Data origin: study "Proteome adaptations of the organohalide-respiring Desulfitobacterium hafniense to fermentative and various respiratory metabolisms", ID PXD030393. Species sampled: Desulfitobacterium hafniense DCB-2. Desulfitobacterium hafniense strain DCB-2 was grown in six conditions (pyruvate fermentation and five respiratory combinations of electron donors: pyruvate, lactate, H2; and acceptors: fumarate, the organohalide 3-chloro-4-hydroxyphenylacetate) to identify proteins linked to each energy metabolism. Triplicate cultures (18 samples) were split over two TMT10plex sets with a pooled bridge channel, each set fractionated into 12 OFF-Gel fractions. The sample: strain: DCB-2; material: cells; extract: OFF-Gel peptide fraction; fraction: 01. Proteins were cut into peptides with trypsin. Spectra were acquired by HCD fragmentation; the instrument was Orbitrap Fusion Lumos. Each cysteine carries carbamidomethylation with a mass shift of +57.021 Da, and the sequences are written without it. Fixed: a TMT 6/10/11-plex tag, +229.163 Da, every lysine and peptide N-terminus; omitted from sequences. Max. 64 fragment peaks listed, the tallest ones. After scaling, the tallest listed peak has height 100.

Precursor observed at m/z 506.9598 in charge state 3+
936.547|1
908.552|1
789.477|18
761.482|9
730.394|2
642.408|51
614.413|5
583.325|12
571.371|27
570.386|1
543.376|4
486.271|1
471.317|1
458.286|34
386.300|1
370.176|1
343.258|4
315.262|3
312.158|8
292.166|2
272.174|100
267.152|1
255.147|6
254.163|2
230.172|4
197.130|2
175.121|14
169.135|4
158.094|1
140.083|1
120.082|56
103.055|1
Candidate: IDIAFFPVDPR 0.99
PTMs: only the fixed ones | Calculated monoisotopic mass: 1517.8445 Da | Precursor error: +8.6 ppm | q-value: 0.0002 | Source protein: Hydrolase (Dhaf_4886, B8G0E4) | Position in protein: 171-181 | Organism: Desulfitobacterium hafniense | Observed mass: 1517.858 Da
What each peak is:
y2	272.174
imm(F)	120.082
b4	642.408
b2	458.286
b3	571.371
b5	789.477
y1	175.121
y5	583.325
a5	761.482
internal PVD	312.158
y2-NH3	255.147
a4	614.413
internal PV-CO	169.135
a3	543.376
tag ion	230.172
b1	343.258
a1	315.262
y2-H2O	254.163
y5(2+)	292.166
y6	730.394
internal PV	197.130
y1-NH3	158.094
y4	486.271
a6	908.552
y3-NH3	370.176
b6	936.547